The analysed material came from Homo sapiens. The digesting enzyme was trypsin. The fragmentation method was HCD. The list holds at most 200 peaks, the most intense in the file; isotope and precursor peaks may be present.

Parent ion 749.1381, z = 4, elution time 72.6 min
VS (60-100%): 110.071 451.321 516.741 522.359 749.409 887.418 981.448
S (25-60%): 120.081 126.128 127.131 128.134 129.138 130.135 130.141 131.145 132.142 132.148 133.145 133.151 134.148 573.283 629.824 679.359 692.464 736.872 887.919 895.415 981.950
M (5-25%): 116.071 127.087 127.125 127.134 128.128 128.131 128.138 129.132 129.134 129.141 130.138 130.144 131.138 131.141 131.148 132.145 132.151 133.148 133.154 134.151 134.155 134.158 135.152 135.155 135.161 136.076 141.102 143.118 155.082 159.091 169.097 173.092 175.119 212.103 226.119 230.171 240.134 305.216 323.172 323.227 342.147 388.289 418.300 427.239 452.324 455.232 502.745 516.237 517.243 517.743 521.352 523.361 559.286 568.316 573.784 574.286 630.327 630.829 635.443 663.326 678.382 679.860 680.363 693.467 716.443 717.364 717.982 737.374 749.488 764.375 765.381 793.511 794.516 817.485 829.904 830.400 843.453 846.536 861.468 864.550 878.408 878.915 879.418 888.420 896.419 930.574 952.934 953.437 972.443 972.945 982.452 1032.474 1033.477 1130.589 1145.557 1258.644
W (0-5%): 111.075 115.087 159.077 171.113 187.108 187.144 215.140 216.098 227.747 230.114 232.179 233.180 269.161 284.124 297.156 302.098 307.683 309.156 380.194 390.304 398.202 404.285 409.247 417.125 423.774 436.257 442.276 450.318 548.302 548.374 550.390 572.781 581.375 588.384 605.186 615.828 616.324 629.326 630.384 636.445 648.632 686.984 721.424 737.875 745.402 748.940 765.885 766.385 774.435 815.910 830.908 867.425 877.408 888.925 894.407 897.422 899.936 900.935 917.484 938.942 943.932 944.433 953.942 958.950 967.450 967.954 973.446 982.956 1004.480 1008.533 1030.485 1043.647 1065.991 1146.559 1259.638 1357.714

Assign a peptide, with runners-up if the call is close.
[TMTpro]-GADDTMHILVDGEDMGPAATGIAK[TMTpro]
Estimated confidence: 99%

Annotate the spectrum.
110.07 imm(H); 111.08 imm(H) isotope; 126.13 tag reporter; 127.09 int(GP-CO); 127.13 tag reporter; 127.13 tag reporter; 127.13 tag reporter; 128.13 tag reporter; 128.13 tag reporter; 128.13 tag reporter; 128.14 tag reporter; 129.13 tag reporter; 129.13 tag reporter; 129.14 tag reporter; 129.14 tag reporter; 130.14 tag reporter; 130.14 tag reporter; 130.14 tag reporter; 130.14 tag reporter; 131.14 tag reporter; 131.14 tag reporter; 131.15 tag reporter; 131.15 tag reporter; 132.14 tag reporter; 132.15 tag reporter; 132.15 tag reporter; 132.15 tag reporter; 133.15 tag reporter; 133.15 tag reporter; 133.15 tag reporter; 133.15 tag reporter; 134.15 tag reporter; 134.15 tag reporter; 134.16 tag reporter; 134.16 tag reporter; 135.15 tag reporter; 135.16 tag reporter; 135.16 tag reporter; 141.10 int(PA-CO); 143.12 int(GI-CO); 155.08 int(GP); 159.08 int(TG); 169.10 int(PA); 171.11 int(GI); 173.09 int(AT); 212.10 int(ATG-H2O); 226.12 int(GPA); 230.11 int(ATG); 240.13 int(PAA); 297.16 int(GPAA); 302.10 int(ADD); 305.22 intact tag; 398.20 int(PAATG); 417.13 int(DGED); 423.77 y6-H2O^2; 451.32 y1; 452.32 y1 isotope; 516.74 b7^2; 517.24 b7^2 isotope; 517.74 b7^2 2nd isotope; 522.36 y2; 523.36 y2 isotope; 548.30 b3; 573.28 b8^2; 573.78 b8^2 isotope; 574.29 b8^2 2nd isotope; 629.82 b9^2; 630.33 b9^2 isotope; 630.83 b9^2 2nd isotope; 635.44 y3; 636.45 y3 isotope; 663.33 b4; 679.36 b10^2; 679.86 b10^2 isotope; 680.36 b10^2 2nd isotope; 692.46 y4; 693.47 y4 isotope; 736.87 b11^2; 737.37 b11^2 isotope; 737.88 b11^2 2nd isotope; 764.38 b5; 765.38 b5 isotope; 766.39 b5 2nd isotope; 793.51 y5; 794.52 y5 isotope; 829.90 b13^2; 830.40 b13^2 isotope; 830.91 b13^2 2nd isotope; 846.54 y6-H2O; 864.55 y6; 867.43 a6; 877.41 b6-H2O; 878.41 b14-H2O^2; 878.92 b14-H2O^2 isotope; 879.42 b14-H2O^2 2nd isotope; 887.42 b14^2; 887.92 b14^2 isotope; 888.42 b14^2 2nd isotope; 888.93 b14^2 3rd isotope; 895.42 b6; 896.42 b6 isotope; 897.42 b6 2nd isotope; 943.93 b15-H2O^2; 944.43 b15-H2O^2 isotope; 952.93 b15^2; 953.44 b15^2 isotope; 953.94 b15^2 2nd isotope; 972.44 b16-H2O^2; 972.95 b16-H2O^2 isotope; 973.45 b16-H2O^2 2nd isotope; 981.45 b16^2; 981.95 b16^2 isotope; 982.45 b16^2 2nd isotope; 982.96 b16^2 3rd isotope; 1004.48 a7; 1032.47 b7; 1033.48 b7 isotope; 1145.56 b8; 1146.56 b8 isotope; 1258.64 b9; 1259.64 b9 isotope; 1357.71 b10

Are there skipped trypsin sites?
Missed cleavages: none.

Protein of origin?
Neuralized-like protein 4 (NEURL4, Q96JN8), residues 1043 to 1066.

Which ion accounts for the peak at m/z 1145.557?
At m/z 1145.557: b8, corresponding to the first 8 residues (GADDTMHI), charge 1+.